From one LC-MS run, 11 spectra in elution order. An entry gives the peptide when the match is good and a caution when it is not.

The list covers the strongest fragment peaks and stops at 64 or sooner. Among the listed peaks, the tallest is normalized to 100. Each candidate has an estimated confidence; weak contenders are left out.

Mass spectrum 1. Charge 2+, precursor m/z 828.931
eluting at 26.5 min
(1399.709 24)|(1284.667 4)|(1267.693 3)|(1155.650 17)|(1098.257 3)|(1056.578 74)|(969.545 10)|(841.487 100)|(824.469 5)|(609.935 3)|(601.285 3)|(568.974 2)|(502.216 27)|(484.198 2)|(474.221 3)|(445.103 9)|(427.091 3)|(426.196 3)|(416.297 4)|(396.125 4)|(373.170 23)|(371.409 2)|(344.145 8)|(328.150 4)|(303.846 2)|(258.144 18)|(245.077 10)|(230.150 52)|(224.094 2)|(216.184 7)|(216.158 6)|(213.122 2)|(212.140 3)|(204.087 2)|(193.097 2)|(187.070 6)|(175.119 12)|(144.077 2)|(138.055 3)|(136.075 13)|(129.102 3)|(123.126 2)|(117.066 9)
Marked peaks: 841.487 (y7) | 1056.578 (y9) | 230.150 (a2) | 502.216 (b4) | 1399.709 (y12) | 373.170 (b3) | 258.144 (b2) | 1155.650 (y10) | 175.119 (y1) | 245.077 (internal DE) | 969.545 (y8) | 117.066 (a1) | 344.145 (internal DEV) | 824.469 (y7-NH3) | 1284.667 (y11) | 416.297 (y3) | 601.285 (b5) | 426.196 (internal PAQE) | 474.221 (a4) | 484.198 (b4-H2O)
Proposed peptides:
#1 [Carbamidomethyl]-SLDEVSQPAQELKR, tentative, 60%
#2 none of these, tentative, 40%
Neutral mass: 1655.847 Da

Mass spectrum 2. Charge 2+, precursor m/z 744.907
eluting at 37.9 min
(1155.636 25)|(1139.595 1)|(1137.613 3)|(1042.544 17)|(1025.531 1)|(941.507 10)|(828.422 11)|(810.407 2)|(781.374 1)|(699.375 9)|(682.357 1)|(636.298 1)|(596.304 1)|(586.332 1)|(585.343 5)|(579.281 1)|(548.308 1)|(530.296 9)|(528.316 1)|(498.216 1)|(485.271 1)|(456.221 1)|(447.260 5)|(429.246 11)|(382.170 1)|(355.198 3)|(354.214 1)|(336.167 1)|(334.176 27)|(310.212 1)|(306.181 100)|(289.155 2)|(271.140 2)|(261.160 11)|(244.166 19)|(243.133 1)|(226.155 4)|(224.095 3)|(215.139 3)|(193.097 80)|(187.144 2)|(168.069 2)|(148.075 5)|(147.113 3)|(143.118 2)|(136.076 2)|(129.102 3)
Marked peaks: 306.181 (a2) | 193.097 (a1) | 334.176 (b2) | 1155.636 (y11) | 244.166 (y2) | 1042.544 (y10) | 429.246 (y4) | 828.422 (y8) | 941.507 (y9) | 530.296 (b4-H2O) | 699.375 (y7) | 447.260 (b3) | 226.155 (y2-H2O) | 215.139 (internal LT) | 129.102 (y1-H2O) | 355.198 (y3-NH3) | 147.113 (y1) | 136.076 (imm Y) | 810.407 (y8-H2O) | 271.140 (internal NGV) | 187.144 (internal LT-CO) | 1025.531 (y10-NH3) | 682.357 (y7-NH3) | 354.214 (y3-H2O) | 548.308 (b4) | 528.316 (y5) | 243.133 (internal IE)
Proposed peptides:
#1 [Carbamidomethyl]-YILTIENGVGQPK, leaning, 70%
#2 none of these, doubtful, 30%
Neutral mass: 1487.799 Da

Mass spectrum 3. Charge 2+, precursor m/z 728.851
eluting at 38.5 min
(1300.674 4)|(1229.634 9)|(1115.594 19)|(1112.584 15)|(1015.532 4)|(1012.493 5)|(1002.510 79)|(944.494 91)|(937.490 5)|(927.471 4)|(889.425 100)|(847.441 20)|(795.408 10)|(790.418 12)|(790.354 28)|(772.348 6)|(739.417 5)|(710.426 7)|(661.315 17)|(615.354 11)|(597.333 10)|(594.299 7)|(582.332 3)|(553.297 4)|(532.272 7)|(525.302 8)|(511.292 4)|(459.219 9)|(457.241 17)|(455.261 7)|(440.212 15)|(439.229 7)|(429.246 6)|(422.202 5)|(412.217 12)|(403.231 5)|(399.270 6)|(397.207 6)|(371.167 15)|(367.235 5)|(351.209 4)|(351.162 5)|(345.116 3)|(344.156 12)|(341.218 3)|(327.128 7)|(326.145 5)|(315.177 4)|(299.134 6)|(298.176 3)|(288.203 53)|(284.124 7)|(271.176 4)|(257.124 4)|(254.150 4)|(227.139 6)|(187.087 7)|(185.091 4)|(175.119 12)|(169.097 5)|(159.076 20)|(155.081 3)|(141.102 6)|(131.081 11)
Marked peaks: 944.494 (y8) | 847.441 (y7) | 1112.584 (y10) | 790.418 (y6) | 175.119 (y1) | 594.299 (y4) | 284.124 (internal DPA) | 254.150 (internal GPV) | 927.471 (y8-NH3) | 1015.532 (y9) | 345.116 (b2)
Proposed peptides:
#1 [Carbamyl]-WDPAPGPVQQYR, fairly confident, 85%
#2 none of these, doubtful, 15%
Monoisotopic mass: 1455.6895 Da; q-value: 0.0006; Neutral mass: 1455.687 Da

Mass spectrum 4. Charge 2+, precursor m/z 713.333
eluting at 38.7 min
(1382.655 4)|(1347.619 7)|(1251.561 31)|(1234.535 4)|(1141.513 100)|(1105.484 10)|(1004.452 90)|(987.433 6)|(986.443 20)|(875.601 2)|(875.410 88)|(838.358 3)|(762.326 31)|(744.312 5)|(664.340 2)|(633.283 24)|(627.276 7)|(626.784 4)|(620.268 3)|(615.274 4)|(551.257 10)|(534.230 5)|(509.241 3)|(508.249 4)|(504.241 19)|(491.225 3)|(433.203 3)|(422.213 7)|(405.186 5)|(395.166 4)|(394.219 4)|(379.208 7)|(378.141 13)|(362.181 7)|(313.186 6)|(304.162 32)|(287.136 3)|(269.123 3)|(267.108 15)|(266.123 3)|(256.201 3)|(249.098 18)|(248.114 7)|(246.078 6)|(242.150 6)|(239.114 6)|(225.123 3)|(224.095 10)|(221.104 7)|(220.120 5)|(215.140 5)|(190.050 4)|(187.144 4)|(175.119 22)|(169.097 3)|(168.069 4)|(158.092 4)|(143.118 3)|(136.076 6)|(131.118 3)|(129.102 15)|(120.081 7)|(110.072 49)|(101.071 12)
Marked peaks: 1141.513 (y9) | 1004.452 (y8) | 875.410 (y7) | 110.072 (imm H) | 304.162 (y2) | 762.326 (y6) | 633.283 (y5) | 175.119 (y1) | 986.443 (y8-H2O) | 504.241 (y4) | 249.098 (internal HE-H2O) | 267.108 (internal HE) | 129.102 (a1) | 101.071 (imm Q) | 551.257 (b4) | 1105.484 (b9-NH3) | 422.213 (b3) | 987.433 (y8-NH3) | 239.114 (internal HE-CO) | 744.312 (y6-H2O) | 534.230 (b4-NH3) | 405.186 (b3-NH3) | 508.249 (internal QHEL) | 615.274 (y5-H2O) | 394.219 (a3) | 158.092 (y1-NH3) | 395.166 (internal QHE) | 287.136 (y2-NH3) | 433.203 (y3) | 266.123 (internal QH) | 664.340 (b5)
Proposed peptides:
#1 [Carbamyl]-IQHELEEAEER, tentative, 45%
#2 [Carbamyl]-LQHELEEAEER, tentative, 45%
The I/L forms fit the peaks equally well.
Neutral mass: 1424.651 Da

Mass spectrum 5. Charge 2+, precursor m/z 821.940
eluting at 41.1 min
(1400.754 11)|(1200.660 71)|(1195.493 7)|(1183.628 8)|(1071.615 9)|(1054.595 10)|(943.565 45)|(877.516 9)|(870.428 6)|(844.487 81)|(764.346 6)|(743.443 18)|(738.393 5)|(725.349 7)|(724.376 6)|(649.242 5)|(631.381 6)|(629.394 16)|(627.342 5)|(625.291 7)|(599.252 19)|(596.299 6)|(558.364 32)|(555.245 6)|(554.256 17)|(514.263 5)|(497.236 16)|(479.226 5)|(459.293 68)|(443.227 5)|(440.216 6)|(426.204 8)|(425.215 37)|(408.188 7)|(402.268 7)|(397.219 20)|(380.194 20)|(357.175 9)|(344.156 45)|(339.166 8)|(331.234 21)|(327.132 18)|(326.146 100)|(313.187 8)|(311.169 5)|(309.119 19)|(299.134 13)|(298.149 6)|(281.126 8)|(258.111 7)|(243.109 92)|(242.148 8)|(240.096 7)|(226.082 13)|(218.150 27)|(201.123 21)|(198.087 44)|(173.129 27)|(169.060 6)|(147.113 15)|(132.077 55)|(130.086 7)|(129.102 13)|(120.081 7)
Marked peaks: 326.146 (b3-H2O) | 243.109 (b2) | 844.487 (y9) | 1200.660 (y12) | 459.293 (y5) | 943.565 (y10) | 344.156 (b3) | 425.215 (b4-H2O) | 558.364 (y6) | 218.150 (y2) | 331.234 (y3) | 201.123 (y2-NH3) | 743.443 (y8) | 327.132 (b3-NH3) | 554.256 (b5-H2O) | 629.394 (y7) | 147.113 (y1) | 129.102 (y1-H2O) | 226.082 (b2-NH3) | 1054.595 (y11-NH3) | 1071.615 (y11) | 357.175 (internal VEQ) | 426.204 (b4-NH3) | 339.166 (internal VEQ-H2O) | 1183.628 (y12-NH3) | 313.187 (internal GALA) | 242.148 (internal GAL) | 258.111 (internal EQ) | 130.086 (y1-NH3) | 240.096 (internal EQ-H2O) | 402.268 (y4) | 555.245 (b5-NH3) | 443.227 (b4)
Proposed peptides:
#1 [Carbamidomethyl]-GQTVEQVTNAVGALAK, tentative, 55%
#2 none of these, tentative, 45%
Neutral mass: 1641.865 Da

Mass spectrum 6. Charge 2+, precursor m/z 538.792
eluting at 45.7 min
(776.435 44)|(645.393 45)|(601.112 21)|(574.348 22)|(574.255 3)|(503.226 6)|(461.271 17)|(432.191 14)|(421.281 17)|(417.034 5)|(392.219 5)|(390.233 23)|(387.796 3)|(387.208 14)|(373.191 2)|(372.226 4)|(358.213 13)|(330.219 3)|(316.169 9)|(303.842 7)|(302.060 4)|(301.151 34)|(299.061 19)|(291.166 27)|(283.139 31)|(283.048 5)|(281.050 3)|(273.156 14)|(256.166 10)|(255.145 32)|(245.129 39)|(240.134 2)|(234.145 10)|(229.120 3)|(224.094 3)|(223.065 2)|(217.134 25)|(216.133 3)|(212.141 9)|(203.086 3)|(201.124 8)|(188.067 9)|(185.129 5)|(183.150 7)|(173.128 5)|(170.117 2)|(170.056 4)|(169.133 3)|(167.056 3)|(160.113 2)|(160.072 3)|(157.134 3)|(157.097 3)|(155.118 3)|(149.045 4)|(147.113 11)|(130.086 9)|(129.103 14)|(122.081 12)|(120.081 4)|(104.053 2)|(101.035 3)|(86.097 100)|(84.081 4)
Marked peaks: 86.097 (imm L/I) | 645.393 (y7) | 776.435 (y8) | 301.151 (b3) | 283.139 (b3-H2O) | 291.166 (y3) | 390.233 (y4) | 461.271 (y5) | 273.156 (a3) | 387.208 (internal MALA) | 432.191 (b4) | 129.103 (y1-H2O) | 147.113 (y1) | 234.145 (y2) | 256.166 (internal ALA) | 188.067 (b2) | 316.169 (internal IMA) | 130.086 (y1-NH3) | 201.124 (internal SI) | 503.226 (b5) | 173.128 (internal SI-CO) | 185.129 (internal AL) | 84.081 (imm K-NH3) | 170.056 (b2-H2O) | 372.226 (y4-H2O) | 203.086 (internal MA) | 157.097 (internal VG) | 216.133 (y2-H2O) | 157.134 (internal AL-CO) | 160.072 (a2) | 101.035 (b1) | 104.053 (imm M)
Proposed peptides:
#1 [Carbamyl]-GSIMALAVGSK, fairly confident, 90%
Monoisotopic mass: 1075.5696 Da; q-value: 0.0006; Neutral mass: 1075.569 Da

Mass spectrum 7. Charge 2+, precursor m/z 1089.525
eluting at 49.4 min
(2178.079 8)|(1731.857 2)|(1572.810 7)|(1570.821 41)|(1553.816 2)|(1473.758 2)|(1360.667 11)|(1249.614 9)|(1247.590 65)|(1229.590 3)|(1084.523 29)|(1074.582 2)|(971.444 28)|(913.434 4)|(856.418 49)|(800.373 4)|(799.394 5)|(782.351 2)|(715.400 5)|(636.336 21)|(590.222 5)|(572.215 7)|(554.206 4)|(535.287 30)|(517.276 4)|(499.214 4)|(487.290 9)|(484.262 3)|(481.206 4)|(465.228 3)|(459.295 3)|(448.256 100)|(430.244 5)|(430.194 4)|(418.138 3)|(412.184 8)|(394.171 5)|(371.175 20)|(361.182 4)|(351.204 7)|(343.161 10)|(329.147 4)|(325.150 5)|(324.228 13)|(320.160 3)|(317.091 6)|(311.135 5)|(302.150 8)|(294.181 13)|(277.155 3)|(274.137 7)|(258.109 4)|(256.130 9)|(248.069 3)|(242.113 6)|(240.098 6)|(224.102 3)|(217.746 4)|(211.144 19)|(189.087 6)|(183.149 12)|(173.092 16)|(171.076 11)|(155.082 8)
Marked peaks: 448.256 (y4) | 1247.590 (y11) | 856.418 (y8) | 1570.821 (y14) | 535.287 (y5) | 1084.523 (y10) | 971.444 (y9) | 636.336 (y6) | 371.175 (internal C[Carbamidomethyl]PL) | 211.144 (internal PL) | 173.092 (b2) | 324.228 (internal PLI) | 294.181 (y2) | 183.149 (internal PL-CO) | 171.076 (internal TS-H2O) | 1360.667 (y12) | 343.161 (b4-H2O) | 487.290 (internal PLIY) | 256.130 (b3-H2O) | 302.150 (internal PGF) | 155.082 (b2-H2O) | 351.204 (y3) | 274.137 (b3) | 242.113 (internal SPG) | 189.087 (internal TS) | 715.400 (internal PLIYLD) | 799.394 (y7) | 590.222 (b6-H2O) | 430.244 (y4-H2O) | 517.276 (y5-H2O) | 430.194 (b5-H2O) | 800.373 (b8-H2O) | 913.434 (b9-H2O) | 277.155 (y2-NH3) | 1229.590 (y11-H2O) | 248.069 (internal SC[Carbamidomethyl]) | 224.102 (internal SPG-H2O) | 1473.758 (y13)
Proposed peptides:
#1 TATSSC[Carbamidomethyl]PLIYLDGYTSPGFK, confident, 99%
Monoisotopic mass: 2177.0351 Da; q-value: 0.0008; Neutral mass: 2177.035 Da

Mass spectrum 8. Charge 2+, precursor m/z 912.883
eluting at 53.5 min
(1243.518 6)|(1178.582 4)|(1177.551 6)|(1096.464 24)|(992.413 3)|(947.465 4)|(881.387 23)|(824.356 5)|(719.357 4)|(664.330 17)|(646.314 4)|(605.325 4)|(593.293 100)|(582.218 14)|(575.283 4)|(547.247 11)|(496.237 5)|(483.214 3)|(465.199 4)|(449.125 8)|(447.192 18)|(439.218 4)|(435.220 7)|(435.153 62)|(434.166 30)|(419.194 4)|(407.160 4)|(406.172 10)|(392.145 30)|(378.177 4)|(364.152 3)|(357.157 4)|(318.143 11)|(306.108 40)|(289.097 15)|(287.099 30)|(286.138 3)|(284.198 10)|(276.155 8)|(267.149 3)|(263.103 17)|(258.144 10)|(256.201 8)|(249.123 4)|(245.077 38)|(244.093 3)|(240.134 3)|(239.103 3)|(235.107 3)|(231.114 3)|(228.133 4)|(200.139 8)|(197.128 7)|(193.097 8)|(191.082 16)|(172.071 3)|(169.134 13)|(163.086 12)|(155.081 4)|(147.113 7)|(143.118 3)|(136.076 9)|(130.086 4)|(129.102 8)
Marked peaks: 593.293 (y5) | 435.153 (b3) | 306.108 (b2) | 245.077 (internal DE) | 392.145 (internal DEF) | 1096.464 (y10) | 881.387 (y8) | 664.330 (y6) | 191.082 (b1) | 289.097 (internal GC[Carbamidomethyl]A) | 582.218 (b4) | 163.086 (a1) | 318.143 (internal PGY) | 258.144 (y2-H2O) | 136.076 (imm Y) | 129.102 (y1-H2O) | 276.155 (y2) | 147.113 (y1) | 1243.518 (y11) | 496.237 (y4) | 824.356 (y7) | 646.314 (y6-H2O) | 130.086 (y1-NH3) | 155.081 (internal PG) | 575.283 (y5-H2O) | 439.218 (y3) | 407.160 (a3) | 992.413 (y9-NH3) | 235.107 (internal FS)
Proposed peptides:
#1 [Carbamyl]-FDEFFSQGC[Carbamidomethyl]APGYEK, fairly confident, 90%
Monoisotopic mass: 1823.7461 Da; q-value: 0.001; Neutral mass: 1823.751 Da

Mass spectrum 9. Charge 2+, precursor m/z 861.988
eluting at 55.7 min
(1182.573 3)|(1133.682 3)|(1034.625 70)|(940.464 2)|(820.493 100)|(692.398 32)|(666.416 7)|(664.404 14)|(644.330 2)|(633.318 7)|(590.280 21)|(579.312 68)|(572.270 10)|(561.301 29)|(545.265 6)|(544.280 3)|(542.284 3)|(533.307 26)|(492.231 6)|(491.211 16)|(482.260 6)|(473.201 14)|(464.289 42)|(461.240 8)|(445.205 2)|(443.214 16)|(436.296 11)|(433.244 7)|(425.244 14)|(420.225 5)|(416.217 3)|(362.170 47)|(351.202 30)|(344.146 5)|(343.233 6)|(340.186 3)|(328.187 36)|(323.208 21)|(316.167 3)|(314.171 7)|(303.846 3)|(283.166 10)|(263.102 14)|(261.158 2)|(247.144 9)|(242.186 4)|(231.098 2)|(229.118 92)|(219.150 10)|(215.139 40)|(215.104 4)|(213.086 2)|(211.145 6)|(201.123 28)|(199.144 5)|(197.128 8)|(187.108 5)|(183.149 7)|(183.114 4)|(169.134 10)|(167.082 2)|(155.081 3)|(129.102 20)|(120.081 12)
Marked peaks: 229.118 (b2) | 1034.625 (y10) | 579.312 (internal PGPVLD) | 362.170 (internal VFD) | 464.289 (internal PGPVL) | 215.139 (y2) | 328.187 (b3) | 351.202 (internal VPGP) | 201.123 (a2) | 590.280 (b5) | 491.211 (internal EVFD) | 120.081 (imm F) | 572.270 (b5-H2O) | 461.240 (internal VFDV) | 197.128 (y2-H2O) | 666.416 (y6-H2O) | 343.233 (y3) | 1133.682 (y11) | 940.464 (b9)
Proposed peptides:
#1 VEVFDVPGPVLDLKPV, fairly confident, 85%
#2 none of these, doubtful, 15%
Monoisotopic mass: 1721.9604 Da; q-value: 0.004; Neutral mass: 1721.961 Da

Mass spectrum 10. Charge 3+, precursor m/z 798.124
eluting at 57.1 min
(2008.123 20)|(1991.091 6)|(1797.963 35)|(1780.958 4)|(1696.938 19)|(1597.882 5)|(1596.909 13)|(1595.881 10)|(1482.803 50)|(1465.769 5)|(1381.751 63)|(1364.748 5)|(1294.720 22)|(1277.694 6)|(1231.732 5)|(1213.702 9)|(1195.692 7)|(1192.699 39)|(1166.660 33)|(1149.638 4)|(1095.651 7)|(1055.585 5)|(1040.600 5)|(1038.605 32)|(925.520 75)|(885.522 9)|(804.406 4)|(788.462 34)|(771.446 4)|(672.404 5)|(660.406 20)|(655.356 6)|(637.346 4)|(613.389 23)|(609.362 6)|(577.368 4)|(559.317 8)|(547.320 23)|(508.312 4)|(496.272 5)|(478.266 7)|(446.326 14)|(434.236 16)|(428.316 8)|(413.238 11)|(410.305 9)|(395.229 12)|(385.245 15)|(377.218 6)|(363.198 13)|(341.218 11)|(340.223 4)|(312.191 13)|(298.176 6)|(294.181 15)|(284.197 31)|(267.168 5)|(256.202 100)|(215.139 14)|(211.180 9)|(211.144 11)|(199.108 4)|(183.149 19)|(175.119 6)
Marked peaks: 256.202 (a2) | 925.520 (y8) | 1381.751 (y12) | 1482.803 (y13) | 1797.963 (y16) | 788.462 (y7) | 1166.660 (y10) | 1038.605 (y9) | 284.197 (b2) | 547.320 (y5) | 1294.720 (y11) | 660.406 (y6) | 2008.123 (y18) | 183.149 (internal PI-CO) | 1696.938 (y15) | 434.236 (y4) | 385.245 (b3) | 294.181 (internal LTP-H2O) | 215.139 (internal LT) | 312.191 (internal LTP) | 363.198 (y3) | 211.144 (internal PI) | 413.238 (internal TPIT) | 1595.881 (y14) | 1277.694 (y11-NH3) | 175.119 (y1) | 1991.091 (y18-NH3) | 1465.769 (y13-NH3) | 577.368 (b5-H2O) | 1149.638 (y10-NH3) | 1780.958 (y16-NH3) | 199.108 (internal TP)
Proposed peptides:
#1 [Carbamidomethyl]-LLTPITTLTSQQIHQILASTR, leaning, 65%
#2 none of these, doubtful, 35%
Neutral mass: 2391.350 Da

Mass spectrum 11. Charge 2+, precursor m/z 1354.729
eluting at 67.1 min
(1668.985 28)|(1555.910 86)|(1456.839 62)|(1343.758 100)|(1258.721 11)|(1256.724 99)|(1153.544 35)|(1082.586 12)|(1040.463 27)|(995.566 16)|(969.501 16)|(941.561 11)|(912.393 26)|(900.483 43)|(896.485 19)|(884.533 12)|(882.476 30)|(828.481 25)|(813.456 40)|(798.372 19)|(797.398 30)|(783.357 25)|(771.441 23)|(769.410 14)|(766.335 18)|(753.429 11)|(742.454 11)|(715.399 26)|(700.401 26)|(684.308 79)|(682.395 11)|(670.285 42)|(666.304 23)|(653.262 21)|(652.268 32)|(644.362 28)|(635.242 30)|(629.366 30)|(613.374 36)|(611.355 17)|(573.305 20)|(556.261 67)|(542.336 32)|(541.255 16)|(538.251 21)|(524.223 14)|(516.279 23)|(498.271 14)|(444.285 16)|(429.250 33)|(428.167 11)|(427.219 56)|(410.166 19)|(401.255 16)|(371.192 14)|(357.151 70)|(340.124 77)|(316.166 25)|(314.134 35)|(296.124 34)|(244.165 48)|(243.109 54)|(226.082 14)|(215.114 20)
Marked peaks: 1343.758 (y13) | 1256.724 (y12) | 1555.910 (y15) | 340.124 (b3-NH3) | 357.151 (b3) | 556.261 (internal PSELE) | 1456.839 (y14) | 427.219 (internal PSEL) | 243.109 (b2) | 244.165 (y2) | 670.285 (b6) | 613.374 (internal PAFILA) | 1153.544 (b10) | 314.134 (internal PSE) | 296.124 (internal PSE-H2O) | 429.250 (internal PAFI) | 652.268 (b6-H2O) | 542.336 (internal PAFIL) | 1668.985 (y16) | 644.362 (y6) | 1040.463 (b9) | 715.399 (y7) | 316.166 (internal PAF) | 783.357 (b7) | 828.481 (y8) | 215.114 (a2) | 766.335 (b7-NH3) | 444.285 (y4) | 226.082 (b2-NH3) | 371.192 (internal LEQ) | 941.561 (y9)
Proposed peptides:
#1 [Carbamidomethyl]-NANPSELEQIVLSPAFILAAESLPK, leaning, 65%
#2 none of these, doubtful, 35%
Neutral mass: 2707.443 Da

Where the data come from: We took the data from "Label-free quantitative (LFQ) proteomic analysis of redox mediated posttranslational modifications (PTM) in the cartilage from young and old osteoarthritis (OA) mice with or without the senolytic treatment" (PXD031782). Biological source: Mus musculus. The study asks whether intra-articular senolytic treatment (UBX0101, a p53/MDM2 interaction inhibitor) changes oxidative post-translational modifications (advanced glycation and lipoxidation end products) and protein abundance in knee joint cartilage of young and aged mice with surgically induced osteoarthritis. Young (10 week) and aged (19 month) male mice received anterior cruciate ligament transection and then vehicle or UBX0101 injections, and cartilage proteins were analysed by label-free proteomics. The protein sample was treated with trypsin for digestion. Source instrument: Q Exactive HF.